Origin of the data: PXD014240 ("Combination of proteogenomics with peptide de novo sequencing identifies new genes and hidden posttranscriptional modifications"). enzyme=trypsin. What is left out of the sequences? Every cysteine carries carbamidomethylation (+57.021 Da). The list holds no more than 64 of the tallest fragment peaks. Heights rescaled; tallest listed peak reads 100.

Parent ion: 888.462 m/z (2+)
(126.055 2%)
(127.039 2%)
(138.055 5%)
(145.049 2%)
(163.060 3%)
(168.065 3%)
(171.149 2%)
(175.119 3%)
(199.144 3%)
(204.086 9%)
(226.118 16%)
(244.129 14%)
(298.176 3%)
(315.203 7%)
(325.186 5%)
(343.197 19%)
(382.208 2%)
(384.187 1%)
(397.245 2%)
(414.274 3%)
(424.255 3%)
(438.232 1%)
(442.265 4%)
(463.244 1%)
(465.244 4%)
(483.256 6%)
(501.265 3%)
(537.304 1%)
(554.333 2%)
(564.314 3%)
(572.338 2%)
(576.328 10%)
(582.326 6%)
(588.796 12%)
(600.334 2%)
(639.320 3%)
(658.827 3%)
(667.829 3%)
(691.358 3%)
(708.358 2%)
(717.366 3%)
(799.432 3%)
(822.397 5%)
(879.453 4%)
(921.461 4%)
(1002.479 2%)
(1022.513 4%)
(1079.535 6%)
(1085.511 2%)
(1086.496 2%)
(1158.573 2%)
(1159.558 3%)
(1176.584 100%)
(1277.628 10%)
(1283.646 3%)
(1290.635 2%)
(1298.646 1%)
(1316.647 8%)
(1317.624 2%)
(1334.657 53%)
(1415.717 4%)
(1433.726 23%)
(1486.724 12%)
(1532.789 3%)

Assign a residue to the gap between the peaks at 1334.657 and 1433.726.
The gap is 99.069, which matches valine (V), residue mass 99.068.

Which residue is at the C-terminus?
Arginine, written R.

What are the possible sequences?
GSVVVGTPGTVMDLCKR (99%)

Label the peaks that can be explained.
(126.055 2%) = ?
(127.039 2%) = ?
(138.055 5%) = ?
(145.049 2%) = ?
(163.060 3%) = ?
(168.065 3%) = ?
(171.149 2%) = int(VV-CO)
(175.119 3%) = y1
(199.144 3%) = int(VV)
(204.086 9%) = ?
(226.118 16%) = b3-H2O
(244.129 14%) = b3
(298.176 3%) = ?
(315.203 7%) = a4
(325.186 5%) = b4-H2O
(343.197 19%) = b4
(382.208 2%) = ?
(384.187 1%) = ?
(397.245 2%) = ?
(414.274 3%) = ?
(424.255 3%) = b5-H2O
(438.232 1%) = ?
(442.265 4%) = b5
(463.244 1%) = y3
(465.244 4%) = ?
(483.256 6%) = ?
(501.265 3%) = ?
(537.304 1%) = ?
(554.333 2%) = ?
(564.314 3%) = ?
(572.338 2%) = a7
(576.328 10%) = y4
(582.326 6%) = b7-H2O
(588.796 12%) = y10 2+
(600.334 2%) = b7
(639.320 3%) = y11 2+
(658.827 3%) = y12-H2O 2+
(667.829 3%) = y12 2+
(691.358 3%) = y5
(708.358 2%) = y13-H2O 2+
(717.366 3%) = y13 2+
(799.432 3%) = ?
(822.397 5%) = y6
(879.453 4%) = p-H2O 2+
(921.461 4%) = y7
(1002.479 2%) = ?
(1022.513 4%) = y8
(1079.535 6%) = y9
(1085.511 2%) = ?
(1086.496 2%) = ?
(1158.573 2%) = y10-H2O
(1159.558 3%) = y10-NH3
(1176.584 100%) = y10
(1277.628 10%) = y11
(1283.646 3%) = ?
(1290.635 2%) = ?
(1298.646 1%) = ?
(1316.647 8%) = y12-H2O
(1317.624 2%) = y12-NH3
(1334.657 53%) = y12
(1415.717 4%) = y13-H2O
(1433.726 23%) = y13
(1486.724 12%) = ?
(1532.789 3%) = y14